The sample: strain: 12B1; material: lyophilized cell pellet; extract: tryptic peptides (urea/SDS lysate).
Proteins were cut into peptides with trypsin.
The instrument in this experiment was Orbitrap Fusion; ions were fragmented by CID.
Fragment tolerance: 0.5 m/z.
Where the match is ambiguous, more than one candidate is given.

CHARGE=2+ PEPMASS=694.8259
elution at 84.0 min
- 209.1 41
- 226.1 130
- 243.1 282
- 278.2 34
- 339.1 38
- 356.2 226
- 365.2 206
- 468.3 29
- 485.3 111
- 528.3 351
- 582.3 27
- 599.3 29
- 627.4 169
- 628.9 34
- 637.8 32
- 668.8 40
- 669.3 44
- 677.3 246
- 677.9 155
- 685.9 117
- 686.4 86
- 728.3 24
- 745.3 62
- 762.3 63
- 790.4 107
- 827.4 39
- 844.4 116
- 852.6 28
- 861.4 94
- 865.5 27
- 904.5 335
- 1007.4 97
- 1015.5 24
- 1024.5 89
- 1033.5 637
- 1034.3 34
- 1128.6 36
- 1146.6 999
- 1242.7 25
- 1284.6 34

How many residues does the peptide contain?
It contains 11 residues.

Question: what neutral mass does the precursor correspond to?
1387.637 Da, i.e. (m/z − 1.00728) × 2.

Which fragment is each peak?
278.2 y(2); 365.2 y(3); 528.3 y(4); 627.4 y(5); 790.4 y(6); 904.5 y(7); 1033.5 y(8); 1146.6 y(9); 637.8 y(10)^2; 243.1 b(2); 356.2 b(3); 485.3 b(4); 599.3 b(5); 762.3 b(6); 861.4 b(7); 1024.5 b(8); 1242.7 b(10); 1015.5 y(8)-18; 1128.6 y(9)-18; 628.9 y(10)-18^2; 226.1 b(2)-17; 339.1 b(3)-17; 468.3 b(4)-17; 582.3 b(5)-17; 745.3 b(6)-17; 844.4 b(7)-17; 1007.4 b(8)-17; 685.9 precursor-18^2

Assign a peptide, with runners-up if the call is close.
{"NQLENYVYSMK": 0.99}

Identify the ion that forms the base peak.
The peak at m/z 1146.6 is assigned to y(9), which represents the last 9 residues (LENYVYSMK), charge 1+.